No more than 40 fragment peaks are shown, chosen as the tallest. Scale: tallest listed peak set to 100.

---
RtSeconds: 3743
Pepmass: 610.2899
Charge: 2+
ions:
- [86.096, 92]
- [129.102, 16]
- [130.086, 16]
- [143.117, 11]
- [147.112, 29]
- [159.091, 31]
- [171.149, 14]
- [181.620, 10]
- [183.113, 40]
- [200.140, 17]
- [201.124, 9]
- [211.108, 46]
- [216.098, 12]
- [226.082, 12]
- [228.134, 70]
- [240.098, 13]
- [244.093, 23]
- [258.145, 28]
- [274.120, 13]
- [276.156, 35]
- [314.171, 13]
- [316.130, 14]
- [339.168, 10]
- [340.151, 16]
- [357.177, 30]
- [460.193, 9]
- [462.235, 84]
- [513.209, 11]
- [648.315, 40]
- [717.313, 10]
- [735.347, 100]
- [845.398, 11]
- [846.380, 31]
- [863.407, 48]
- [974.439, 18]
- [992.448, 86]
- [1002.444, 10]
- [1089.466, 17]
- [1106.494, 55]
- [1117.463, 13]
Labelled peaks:
147.112  y1 +K
276.156  y2 +E
462.235  y3 +W
648.315  y4 +W
735.347  y5 +S
863.407  y6 +Q
992.448  y7 +E
1106.494  y8 +N
228.134  b2 +LN
357.177  b3 +E
129.102  y1-18
130.086  y1-17
258.145  y2-18
845.398  y6-18
846.380  y6-17
974.439  y7-18
1089.466  y8-17
211.108  b2-17
339.168  b3-18
340.151  b3-17
200.140  a2
216.098  internal QS
226.082  internal NE-18
244.093  internal NE
274.120  internal SW
316.130  internal WE
86.096  immonium L/I
159.091  immonium W
Peptide candidates:
#1 LNEQSWWEK (high, 99%)
Modifications: none
Formula: C56H78N14O17
Precursor error: -1.4 ppm
Intensity explained: 86%
Backbone bonds with an ion: 8 of 8
Measured neutral mass: 1218.565 Da

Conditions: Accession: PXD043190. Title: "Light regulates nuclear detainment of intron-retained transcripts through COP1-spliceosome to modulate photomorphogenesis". Organism(s): Arabidopsis thaliana. Experimental condition: genotype: DCS1 overexpression (YFP tag); treatment: immunoprecipitation bait DCS1 (YFP tag). The proteins underwent trypsin digestion. Setup: Orbitrap Fusion, HCD.